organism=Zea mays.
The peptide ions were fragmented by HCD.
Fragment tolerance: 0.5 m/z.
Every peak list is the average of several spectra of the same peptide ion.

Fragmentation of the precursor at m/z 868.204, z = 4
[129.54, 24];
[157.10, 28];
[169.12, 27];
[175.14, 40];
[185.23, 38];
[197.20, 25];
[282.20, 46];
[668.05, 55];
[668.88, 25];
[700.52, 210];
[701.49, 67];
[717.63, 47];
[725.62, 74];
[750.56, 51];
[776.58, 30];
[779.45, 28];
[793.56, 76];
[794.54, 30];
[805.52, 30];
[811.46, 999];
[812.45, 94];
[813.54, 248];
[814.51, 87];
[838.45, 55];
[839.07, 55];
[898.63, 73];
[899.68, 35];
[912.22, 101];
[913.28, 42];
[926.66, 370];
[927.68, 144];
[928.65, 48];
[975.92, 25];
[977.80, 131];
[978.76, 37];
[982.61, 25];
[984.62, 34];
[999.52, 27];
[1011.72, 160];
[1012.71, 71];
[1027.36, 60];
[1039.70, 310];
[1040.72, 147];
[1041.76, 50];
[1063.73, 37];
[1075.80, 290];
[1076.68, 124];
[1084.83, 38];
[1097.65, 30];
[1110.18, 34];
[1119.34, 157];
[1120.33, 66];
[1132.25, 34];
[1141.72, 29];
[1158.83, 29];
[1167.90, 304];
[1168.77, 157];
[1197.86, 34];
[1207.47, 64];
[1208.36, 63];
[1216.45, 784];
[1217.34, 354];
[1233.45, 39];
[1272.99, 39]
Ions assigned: 175.14 [y1], 776.58 [y6], 1063.73 [y8], 668.05 [y10^2], 725.62 [y11^2], 912.22 [y14^2], 977.80 [y15^2], 1027.36 [y16^2], 1075.80 [y17^2], 1119.34 [y18^2], 1167.90 [y19^2], 1216.45 [y20^2], 811.46 [y20^3], 1272.99 [y21^2], 700.52 [b6], 813.54 [b7], 926.66 [b8], 1039.70 [b9], 701.49 [b6 isotope], 814.51 [b7 isotope], 927.68 [b8 isotope], 1040.72 [b9 isotope]
Interpretation: LRDLSDIIIPPSPVMFPEDRDTWNVQLFR 99%
Intensity explained: 66%